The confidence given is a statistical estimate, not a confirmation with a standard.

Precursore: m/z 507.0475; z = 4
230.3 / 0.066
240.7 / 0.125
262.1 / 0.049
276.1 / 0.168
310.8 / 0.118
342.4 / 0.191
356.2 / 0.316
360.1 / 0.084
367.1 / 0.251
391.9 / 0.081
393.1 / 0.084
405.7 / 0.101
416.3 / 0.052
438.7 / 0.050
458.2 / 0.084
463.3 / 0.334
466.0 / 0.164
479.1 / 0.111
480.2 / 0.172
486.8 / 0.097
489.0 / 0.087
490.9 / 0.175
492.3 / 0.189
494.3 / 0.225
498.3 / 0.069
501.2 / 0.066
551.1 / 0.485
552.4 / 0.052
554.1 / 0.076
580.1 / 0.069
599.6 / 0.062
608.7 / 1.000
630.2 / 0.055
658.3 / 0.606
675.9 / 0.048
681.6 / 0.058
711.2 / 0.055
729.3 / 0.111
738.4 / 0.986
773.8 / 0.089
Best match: [TMT6plex]-HLAC[Carbamidomethyl]VDLK[TMT6plex]ENVLR
Assignment confidence: 99%
Modified residues: a TMT 6/10/11-plex tag on the N-terminus, carbamidomethylation on C4 and a TMT 6/10/11-plex tag on K8; Chemical formula: C83[13C]8H155N23[15N]2O24S; Theoretical neutral mass: 2024.1607 Da; Error: +0.1 ppm; Bond coverage: 9 of 12; Species: Saccharomyces cerevisiae
Fragment matches:
240.7  b(2)^2
276.1  b(3)^2
356.2  b(4)^2
367.1  b(1)
405.7  b(5)^2
463.3  b(6)^2
466.0  b(8)^3
480.2  b(2)
492.3  y(10)^3
494.3  y(6)^2
501.2  y(4)
551.1  y(7)^2 or b(3)
608.7  y(8)^2
630.2  y(5)
658.3  y(9)^2
711.2  b(4)
738.4  y(10)^2
773.8  y(11)^2

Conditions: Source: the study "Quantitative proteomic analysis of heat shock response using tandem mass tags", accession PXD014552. The biological source of the sample is Saccharomyces cerevisiae. Yeast proteome changes during the heat shock response were quantified with TMT 2-plex labelling to assess the precision of peptide-level quantitation using multinotch MS3. Each labelled mix combines two conditions, was fractionated by basic-pH reversed-phase chromatography, and was analysed as a series of fractions; three such experiments were run. Recorded for this sample: run type: fraction series; method: TMT 2-plex, multinotch SPS-MS3, Orbitrap Fusion; fraction: super-fraction 11. Fragment m/z values are accurate only to about 0.5.